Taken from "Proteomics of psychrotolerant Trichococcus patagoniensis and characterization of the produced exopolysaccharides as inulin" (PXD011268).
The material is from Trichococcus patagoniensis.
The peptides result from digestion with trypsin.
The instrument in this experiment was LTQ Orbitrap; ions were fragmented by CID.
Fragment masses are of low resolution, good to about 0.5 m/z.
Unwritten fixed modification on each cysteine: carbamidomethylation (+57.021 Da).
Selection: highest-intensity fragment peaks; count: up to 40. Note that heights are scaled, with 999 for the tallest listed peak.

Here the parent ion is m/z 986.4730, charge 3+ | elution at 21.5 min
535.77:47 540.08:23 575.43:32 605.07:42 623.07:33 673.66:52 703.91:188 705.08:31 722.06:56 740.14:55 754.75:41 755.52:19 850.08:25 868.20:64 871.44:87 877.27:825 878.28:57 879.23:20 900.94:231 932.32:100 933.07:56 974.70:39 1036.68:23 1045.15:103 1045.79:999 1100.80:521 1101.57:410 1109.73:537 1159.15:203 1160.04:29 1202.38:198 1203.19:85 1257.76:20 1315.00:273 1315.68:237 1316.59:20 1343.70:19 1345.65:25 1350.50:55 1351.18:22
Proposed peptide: EQAPQSVQPEPEEYPVKQTENNYPR (0.90)
Modifications: none
Formula: C128H193N35O46
Theoretical neutral mass: 2956.3839 Da
Matched intensity: 71%
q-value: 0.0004
Observed mass: 2956.397 Da
Stretches of unproven order: E1-Q2, P4-Q5, P9-E10, P11-E13, P15-V16, K17-R25
Peak labels: y9(2+) at 575.43 | y12(2+) at 754.75 | y22-H2O(3+) or y22-NH3(3+) at 871.44 | y22(3+) at 877.27 | y23(3+) at 900.94 | y15(2+) at 932.32 | y17-H2O(2+) at 1036.68 | y17(2+) at 1045.79 | y18-H2O(2+) at 1100.80 | y18(2+) at 1109.73 | y19(2+) at 1159.15 | y20(2+) at 1202.38 | y21-H2O(2+) at 1257.76 | y22(2+) at 1315.00 | y11 at 1345.65 | y23(2+) at 1350.50